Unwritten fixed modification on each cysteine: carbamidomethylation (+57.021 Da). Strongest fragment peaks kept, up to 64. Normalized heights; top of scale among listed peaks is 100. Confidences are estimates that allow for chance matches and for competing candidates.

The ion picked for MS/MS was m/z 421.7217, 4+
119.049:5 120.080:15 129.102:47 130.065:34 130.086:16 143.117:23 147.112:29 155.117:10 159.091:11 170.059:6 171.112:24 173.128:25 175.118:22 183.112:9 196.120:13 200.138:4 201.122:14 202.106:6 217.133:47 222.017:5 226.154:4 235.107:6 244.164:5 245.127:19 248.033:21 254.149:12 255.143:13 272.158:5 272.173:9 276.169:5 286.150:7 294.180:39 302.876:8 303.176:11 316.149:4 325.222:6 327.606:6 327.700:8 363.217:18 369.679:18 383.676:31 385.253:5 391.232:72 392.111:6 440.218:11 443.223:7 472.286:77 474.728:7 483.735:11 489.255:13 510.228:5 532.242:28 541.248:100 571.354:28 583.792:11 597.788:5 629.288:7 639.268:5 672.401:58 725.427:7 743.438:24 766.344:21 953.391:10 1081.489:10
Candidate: KAQDEGHLSDIVPFK (very high, 99%)
Chemical formula: C75H118N20O24
Error: -3.0 ppm
Bond coverage: 11 of 14
Protein: Trifunctional enzyme subunit beta, mitochondrial (Hadhb, Q99JY0)
Protein positions: 255-269
Precursor neutral mass: 1682.858 Da
Order not shown by the fragments: K1-A2, Q3-D4, E5-G6
Peak assignments: y1 at 147.112, y2 at 294.180, y3 at 391.232, y3++ at 196.120, b2 at 200.138, b4 at 443.223, b6 at 629.288, b7 at 766.344, b7++ at 383.676, b8++ at 440.218, b9++ at 483.735, b10 at 1081.489, b10++ at 541.248, b11++ at 597.788, y1-H2O at 129.102, y1-NH3 at 130.086, y2-H2O at 276.169, b2-NH3 at 183.112, b9-H2O++ at 474.728, b10-H2O++ at 532.242, internal LSD at 316.149, F immonium at 120.080
Probable second peptide in the scan: VATVSLPR [z=2] - b2 at 171.112, y1 at 175.118, b3 at 272.158, y2 at 272.173, y3 at 385.253, y4 at 472.286, y5 at 571.354, y6 at 672.401, y7 at 743.438

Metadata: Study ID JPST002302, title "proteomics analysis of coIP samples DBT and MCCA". Species of origin: Mus musculus. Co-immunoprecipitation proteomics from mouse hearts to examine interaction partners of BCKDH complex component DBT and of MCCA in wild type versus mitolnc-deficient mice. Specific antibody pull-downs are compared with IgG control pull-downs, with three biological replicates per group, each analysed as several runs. Experimental condition: genotype: wild type; treatment: anti-DBT antibody pull-down. Proteins were digested with trypsin. Instrument and fragmentation method: Q Exactive, HCD.